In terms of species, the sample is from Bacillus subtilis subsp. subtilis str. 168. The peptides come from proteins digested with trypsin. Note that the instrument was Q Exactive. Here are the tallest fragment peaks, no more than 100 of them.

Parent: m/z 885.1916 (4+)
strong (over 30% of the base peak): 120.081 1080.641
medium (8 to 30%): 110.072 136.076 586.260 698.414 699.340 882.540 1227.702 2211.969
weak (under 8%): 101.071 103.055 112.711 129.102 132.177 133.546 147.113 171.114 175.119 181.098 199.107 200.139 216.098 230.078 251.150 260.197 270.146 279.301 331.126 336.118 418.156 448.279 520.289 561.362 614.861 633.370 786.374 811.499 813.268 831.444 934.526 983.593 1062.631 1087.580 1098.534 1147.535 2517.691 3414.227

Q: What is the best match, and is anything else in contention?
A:
1) GDYIHLSPNTHVNMSQSTNDVFPTAIHISTLK | high, 99%

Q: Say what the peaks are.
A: imm. Q = 101.071 | imm. H = 110.072 | imm. F = 120.081 | y1-H2O+ = 129.102 | imm. Y = 136.076 | y1+ = 147.113 | PT-CO internal = 171.114 | PT-H2O internal = 181.098 | PT internal = 199.107 | NT internal = 216.098 | ND internal = 230.078 | IH internal = 251.150 | y2+ = 260.197 | PTA internal = 270.146 | TND internal = 331.126 | b3+ = 336.118 | STND internal = 418.156 | y4+ = 448.279 | PTAIH internal = 520.289 | y5+ = 561.362 | b5+ = 586.260 | PTAIHI internal = 633.370 | y6+ = 698.414 | b6+ = 699.340 | b7+ = 786.374 | y7+ = 811.499 | y8+ = 882.540 | y9+ = 983.593 | y10-H2O+ = 1062.631 | y10+ = 1080.641 | b10+ = 1098.534 | y11+ = 1227.702 | b20+ = 2211.969

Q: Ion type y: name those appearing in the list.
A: y1, y2, y4, y5, y6, y7, y8, y9, y10 and y11.

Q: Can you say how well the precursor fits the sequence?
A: Expected m/z 885.1912; deviation +0.4 ppm.

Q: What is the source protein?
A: Aspartate ammonia-lyase (ansB, P26899), residues 127 to 158.

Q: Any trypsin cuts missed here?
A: Zero.